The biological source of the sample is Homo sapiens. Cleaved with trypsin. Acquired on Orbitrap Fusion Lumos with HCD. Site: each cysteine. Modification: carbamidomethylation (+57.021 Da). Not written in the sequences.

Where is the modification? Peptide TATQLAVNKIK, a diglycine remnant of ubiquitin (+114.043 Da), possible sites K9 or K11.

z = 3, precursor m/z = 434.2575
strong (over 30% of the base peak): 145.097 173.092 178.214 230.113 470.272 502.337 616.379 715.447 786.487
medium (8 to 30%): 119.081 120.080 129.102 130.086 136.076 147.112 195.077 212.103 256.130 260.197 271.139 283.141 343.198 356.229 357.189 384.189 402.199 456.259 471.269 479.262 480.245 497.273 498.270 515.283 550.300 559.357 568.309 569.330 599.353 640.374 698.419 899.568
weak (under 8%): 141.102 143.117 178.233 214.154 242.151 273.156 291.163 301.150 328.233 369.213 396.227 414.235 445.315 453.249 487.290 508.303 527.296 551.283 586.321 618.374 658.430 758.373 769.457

Modification at K9 explains y1 at 147.112 and y2 at 260.197; modification at K11 does not. K9 bears the modification, and the peptide is TATQLAVNK[GG]IK.

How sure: 99%
Explained peaks: 147.112 y1 | 260.197 y2 | 502.337 y3 | 616.379 y4 | 715.447 y5 | 786.487 y6 | 899.568 y7 | 173.092 b2 | 402.199 b4 | 515.283 b5 | 586.321 b6 | 129.102 y1-H2O | 130.086 y1-NH3 | 599.353 y4-NH3 | 698.419 y5-NH3 | 769.457 y6-NH3 | 256.130 b3-H2O | 384.189 b4-H2O | 497.273 b5-H2O | 568.309 b6-H2O | 145.097 a2 | 487.290 a5 | 212.103 int. TQ-H2O | 214.154 int. QL-CO | 230.113 int. TQ | 242.151 int. QL | 283.141 int. ATQ-H2O | 301.150 int. ATQ | 328.233 int. K[GG]I-CO | 343.198 int. TQL | 356.229 int. K[GG]I | 357.189 int. NK[GG] | 414.235 int. ATQL | 456.259 int. VNK[GG] | 470.272 int. NK[GG]I | 527.296 int. AVNK[GG]